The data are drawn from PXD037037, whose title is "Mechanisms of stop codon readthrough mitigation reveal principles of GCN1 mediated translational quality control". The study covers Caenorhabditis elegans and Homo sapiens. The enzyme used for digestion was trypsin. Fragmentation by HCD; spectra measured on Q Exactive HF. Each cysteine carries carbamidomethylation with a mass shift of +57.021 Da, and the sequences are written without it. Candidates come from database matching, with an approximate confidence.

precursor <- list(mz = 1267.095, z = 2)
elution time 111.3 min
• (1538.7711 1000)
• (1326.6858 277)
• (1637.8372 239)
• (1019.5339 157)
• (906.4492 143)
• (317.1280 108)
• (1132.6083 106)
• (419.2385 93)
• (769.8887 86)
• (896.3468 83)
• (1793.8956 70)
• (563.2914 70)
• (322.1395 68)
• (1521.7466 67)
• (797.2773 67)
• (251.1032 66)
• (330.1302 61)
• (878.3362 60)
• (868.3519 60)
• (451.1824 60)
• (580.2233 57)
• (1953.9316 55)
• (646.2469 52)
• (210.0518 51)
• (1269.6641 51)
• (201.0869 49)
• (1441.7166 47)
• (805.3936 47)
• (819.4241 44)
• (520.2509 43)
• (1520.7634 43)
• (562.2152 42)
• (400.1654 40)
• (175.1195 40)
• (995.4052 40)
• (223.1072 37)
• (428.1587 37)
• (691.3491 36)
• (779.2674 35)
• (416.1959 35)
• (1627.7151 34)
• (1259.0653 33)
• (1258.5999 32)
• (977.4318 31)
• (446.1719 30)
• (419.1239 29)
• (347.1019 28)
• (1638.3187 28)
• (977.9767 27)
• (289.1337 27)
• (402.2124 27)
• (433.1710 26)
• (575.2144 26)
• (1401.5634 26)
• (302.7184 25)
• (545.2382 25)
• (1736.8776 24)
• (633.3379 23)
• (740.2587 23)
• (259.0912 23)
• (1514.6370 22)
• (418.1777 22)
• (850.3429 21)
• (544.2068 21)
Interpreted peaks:
ion	m/z
y_1+ +R	175.1195
y_3+ +PF	419.2385
y_5+ +GS	563.2914
y_6+ +Q	691.3491
y_7+ +N	805.3936
y_8+ +T	906.4492
y_9+ +I	1019.5339
y_10+ +I	1132.6083
y_11+ +H	1269.6641
y_12+ +G	1326.6858
y_13+ +D	1441.7166
y_14+ +P	1538.7711
y_14++	769.8887
y_15+ +V	1637.8372
y_15++	819.4241
y_16+ +V	1736.8776
y_17+ +G	1793.8956
y_18+ +C	1953.9316
b_2+ +SY	251.1032
b_3+ +A	322.1395
b_4+ +E	451.1824
b_5+ +E	580.2233
b_6+ +C	740.2587
b_7+ +G	797.2773
b_8+ +V	896.3468
b_9+ +V	995.4052
b_13+	1401.5634
b_14+ +I	1514.6370
b_15+ +I	1627.7151
y_3-NH3+	402.2124
y_14-H2O+	1520.7634
y_14-NH3+	1521.7466
b_4-H2O+	433.1710
b_5-H2O+	562.2152
b_7-H2O+	779.2674
b_8-H2O+	878.3362
b_18-NH3++	977.4318
a_2+	223.1072
a_8+	868.3519
internal AE	201.0869
internal EE	259.0912
internal CGV	317.1280
internal AEE	330.1302
internal ECG	347.1019
internal CGVV	416.1959
internal EEC	419.1239
internal ECGV	446.1719
internal PDGHI	520.2509
internal PDGHII	633.3379
Potential peptides:
- SYAEECGVVPDGHIITNQGSPFR (near certain, 99%)
Modified residues: only the fixed ones | Molecular formula: C109H165N31O37S | Calculated monoisotopic mass: 2532.1703 Da | Explained intensity: 89% | Bonds covered: 19 of 22 | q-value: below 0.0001 | Protein's organism: Caenorhabditis elegans